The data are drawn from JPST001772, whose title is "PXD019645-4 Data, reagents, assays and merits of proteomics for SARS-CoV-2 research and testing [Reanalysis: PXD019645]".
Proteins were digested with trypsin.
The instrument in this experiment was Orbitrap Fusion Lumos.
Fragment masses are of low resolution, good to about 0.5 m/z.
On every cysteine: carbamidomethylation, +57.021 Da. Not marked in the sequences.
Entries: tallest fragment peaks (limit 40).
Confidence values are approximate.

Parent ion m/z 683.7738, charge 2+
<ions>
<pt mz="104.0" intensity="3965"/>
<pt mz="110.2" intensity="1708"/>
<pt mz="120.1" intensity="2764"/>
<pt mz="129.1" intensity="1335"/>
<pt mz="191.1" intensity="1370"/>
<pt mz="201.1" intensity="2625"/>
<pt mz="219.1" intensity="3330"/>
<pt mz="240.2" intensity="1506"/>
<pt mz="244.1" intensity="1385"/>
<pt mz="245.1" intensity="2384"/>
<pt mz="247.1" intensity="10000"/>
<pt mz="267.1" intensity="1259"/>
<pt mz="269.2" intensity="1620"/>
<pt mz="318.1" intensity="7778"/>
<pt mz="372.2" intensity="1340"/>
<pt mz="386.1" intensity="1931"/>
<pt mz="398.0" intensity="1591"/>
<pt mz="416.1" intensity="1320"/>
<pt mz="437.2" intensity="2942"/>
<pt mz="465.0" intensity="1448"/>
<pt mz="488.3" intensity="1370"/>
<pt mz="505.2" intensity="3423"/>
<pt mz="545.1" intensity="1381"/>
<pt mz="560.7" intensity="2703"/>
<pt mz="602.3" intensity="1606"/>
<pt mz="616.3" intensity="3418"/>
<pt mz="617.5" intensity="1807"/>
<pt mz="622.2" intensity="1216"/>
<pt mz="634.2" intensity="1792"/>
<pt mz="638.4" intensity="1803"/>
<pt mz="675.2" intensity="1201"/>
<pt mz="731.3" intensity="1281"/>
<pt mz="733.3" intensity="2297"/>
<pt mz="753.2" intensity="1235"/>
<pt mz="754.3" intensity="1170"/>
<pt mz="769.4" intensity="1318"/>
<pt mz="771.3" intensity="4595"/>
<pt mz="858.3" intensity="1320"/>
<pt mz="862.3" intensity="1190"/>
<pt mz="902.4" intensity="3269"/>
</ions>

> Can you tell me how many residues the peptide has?
11 residues long.

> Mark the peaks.
imm(H) (110.2), imm(F) (120.1), a2 (219.1), y2-H2O (245.1), b2 (247.1), b3 (318.1), y6²⁺ (386.1), a4 (437.2), y4-NH3 (488.3), y4 (505.2), y9²⁺ (560.7), y5 (634.2), b6 (733.3), y6 (771.3), b7 (862.3), y7 (902.4)

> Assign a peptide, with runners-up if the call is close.
MDAFMHEKNED - 99%

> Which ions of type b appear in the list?
b2, b3, b6 and b7.

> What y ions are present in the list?
y4, y5, y6, y7 and y9.

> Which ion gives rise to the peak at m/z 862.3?
m/z 862.3 is identified as b7, representing the first 7 residues (MDAFMHE), charge 1+.

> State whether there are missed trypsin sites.
Missed cleavages: 1; C-terminal to K8.